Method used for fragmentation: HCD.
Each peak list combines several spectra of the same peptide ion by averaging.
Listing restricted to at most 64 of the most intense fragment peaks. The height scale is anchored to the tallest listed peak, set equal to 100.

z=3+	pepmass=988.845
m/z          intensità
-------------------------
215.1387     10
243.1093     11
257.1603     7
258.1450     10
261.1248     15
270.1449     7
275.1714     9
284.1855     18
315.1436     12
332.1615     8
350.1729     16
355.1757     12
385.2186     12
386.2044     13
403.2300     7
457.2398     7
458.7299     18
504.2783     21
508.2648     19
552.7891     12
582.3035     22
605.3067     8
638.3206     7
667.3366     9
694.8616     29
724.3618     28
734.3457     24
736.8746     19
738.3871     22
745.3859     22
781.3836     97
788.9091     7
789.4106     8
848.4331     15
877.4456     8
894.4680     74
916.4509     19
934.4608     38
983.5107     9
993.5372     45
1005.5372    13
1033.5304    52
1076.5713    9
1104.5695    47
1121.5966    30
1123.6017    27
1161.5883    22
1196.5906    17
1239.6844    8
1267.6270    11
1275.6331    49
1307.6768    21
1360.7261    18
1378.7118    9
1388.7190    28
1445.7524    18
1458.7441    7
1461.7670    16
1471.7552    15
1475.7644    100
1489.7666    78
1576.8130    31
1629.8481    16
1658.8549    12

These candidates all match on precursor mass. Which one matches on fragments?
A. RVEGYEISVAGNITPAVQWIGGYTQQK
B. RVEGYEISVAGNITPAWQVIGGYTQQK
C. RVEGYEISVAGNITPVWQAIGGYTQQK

Chosen: B (RVEGYEISVAGNITPAWQVIGGYTQQK).

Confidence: near certain
Annotation: internal-IT (215.14) | internal-AGN (243.11) | y2-H2O (257.16) | y2-NH3 (258.15) | internal-TPA (270.14) | y2 (275.17) | internal-WQ (315.14) | internal-PAW (355.18) | b3 (385.22) | y3-NH3 (386.20) | y3 (403.23) | b8-H2O++ (458.73) | y4 (504.28) | b9-H2O++ (508.26) | b10++ (552.79) | internal-PAWQV (582.30) | b5 (605.31) | b12++ (638.32) | y5 (667.34) | b13++ (694.86) | y6 (724.36) | b6 (734.35) | b14-NH3++ (736.87) | y13++ (738.39) | b14++ (745.39) | y7 (781.38) | y14++ (788.91) | y14++ iso1 (789.41) | y8-NH3 (877.45) | y8 (894.47) | b8-H2O (916.45) | b8 (934.46) | y9 (993.54) | a9 (1005.54) | b9 (1033.53) | a10 (1076.57) | b10 (1104.57) | y10 (1121.60) | b11 (1161.59) | b12 (1275.63) | y11 (1307.68) | a13 (1360.73) | y12 (1378.71) | b13 (1388.72) | y13-NH3 (1458.74) | a14 (1461.77) | b14-H2O (1471.76) | y13 (1475.76) | b14 (1489.77) | y14 (1576.81)